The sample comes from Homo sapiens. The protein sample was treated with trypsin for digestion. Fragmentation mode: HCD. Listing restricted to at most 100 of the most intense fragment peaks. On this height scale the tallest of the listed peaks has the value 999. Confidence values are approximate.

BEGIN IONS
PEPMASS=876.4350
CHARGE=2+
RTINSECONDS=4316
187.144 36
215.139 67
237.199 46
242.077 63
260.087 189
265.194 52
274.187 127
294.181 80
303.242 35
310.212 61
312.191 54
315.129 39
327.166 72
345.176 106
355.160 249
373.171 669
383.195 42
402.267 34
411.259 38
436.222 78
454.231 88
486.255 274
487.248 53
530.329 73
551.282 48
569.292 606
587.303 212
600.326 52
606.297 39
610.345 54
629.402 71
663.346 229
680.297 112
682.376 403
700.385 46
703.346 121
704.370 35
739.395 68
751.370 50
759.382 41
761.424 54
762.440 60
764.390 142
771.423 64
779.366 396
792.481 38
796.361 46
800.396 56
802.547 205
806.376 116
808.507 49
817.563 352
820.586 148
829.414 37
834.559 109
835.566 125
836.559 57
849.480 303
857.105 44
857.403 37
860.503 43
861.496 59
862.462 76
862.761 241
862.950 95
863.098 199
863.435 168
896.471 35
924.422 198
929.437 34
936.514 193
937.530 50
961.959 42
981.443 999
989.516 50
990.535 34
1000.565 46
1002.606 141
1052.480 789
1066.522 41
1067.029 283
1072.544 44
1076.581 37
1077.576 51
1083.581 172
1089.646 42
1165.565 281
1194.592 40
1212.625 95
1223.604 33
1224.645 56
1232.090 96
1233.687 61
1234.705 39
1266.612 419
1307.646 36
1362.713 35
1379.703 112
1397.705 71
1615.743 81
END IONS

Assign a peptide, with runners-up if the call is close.
(carb)-DTLLTLAGC(cam)TPYEVR - 0.99

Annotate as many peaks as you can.
TL-CO internal = 187.144, TL internal = 215.139, b2-H2O = 242.077, b2 = 260.087, y2 = 274.187, a3 = 345.176, b3-H2O = 355.160, b3 = 373.171, b4 = 486.255, b5-H2O = 569.292, b5 = 587.303, y5 = 663.346, b6-H2O = 682.376, b6 = 700.385, y6 = 764.390, b7 = 771.423, y7 = 924.422, y8 = 981.443, y9 = 1052.480, y10 = 1165.565, y11 = 1266.612, y12 = 1379.703

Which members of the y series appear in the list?
y2, y5, y6, y7, y8, y9, y10, y11 and y12.

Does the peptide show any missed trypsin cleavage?
None were missed.